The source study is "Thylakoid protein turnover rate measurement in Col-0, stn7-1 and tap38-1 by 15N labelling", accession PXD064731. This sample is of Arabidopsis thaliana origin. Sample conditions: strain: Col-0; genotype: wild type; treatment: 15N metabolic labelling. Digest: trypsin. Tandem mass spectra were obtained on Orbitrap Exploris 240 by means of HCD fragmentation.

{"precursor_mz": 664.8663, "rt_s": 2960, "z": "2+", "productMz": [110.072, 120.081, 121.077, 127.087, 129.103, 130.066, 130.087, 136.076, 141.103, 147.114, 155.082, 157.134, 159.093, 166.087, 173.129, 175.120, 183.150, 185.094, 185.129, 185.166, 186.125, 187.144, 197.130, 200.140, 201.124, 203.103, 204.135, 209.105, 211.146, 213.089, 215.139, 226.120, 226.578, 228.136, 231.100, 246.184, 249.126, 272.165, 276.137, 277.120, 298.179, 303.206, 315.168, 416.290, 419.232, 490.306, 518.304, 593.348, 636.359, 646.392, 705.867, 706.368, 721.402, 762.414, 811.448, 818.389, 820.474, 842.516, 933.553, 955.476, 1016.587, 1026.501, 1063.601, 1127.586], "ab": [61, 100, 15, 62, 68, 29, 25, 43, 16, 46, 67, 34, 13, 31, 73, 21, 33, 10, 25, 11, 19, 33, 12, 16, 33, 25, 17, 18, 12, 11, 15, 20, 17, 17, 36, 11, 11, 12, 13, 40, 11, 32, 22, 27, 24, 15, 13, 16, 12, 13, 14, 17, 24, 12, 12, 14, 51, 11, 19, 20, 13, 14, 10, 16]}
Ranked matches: {"AIALHSQVITEF": "almost certain"}
Modifications: none | Calculated mass: 1327.7136 Da | Precursor error: +3.3 ppm | Cleavages seen: 6 of 11 | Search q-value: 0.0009 | Residues whose order the peaks leave open: A1-I2, A3-S6, T10-E11
Ion assignments: 166.087 = y1, 185.129 = b2, 593.348 = b6, 721.402 = b7, 820.474 = b8, 933.553 = b9, 277.120 = y2-H2O, 1127.586 = y10-NH3, 1016.587 = b10-H2O, 157.134 = a2, 315.168 = int(SQV), 110.072 = H immonium, 120.081 = F immonium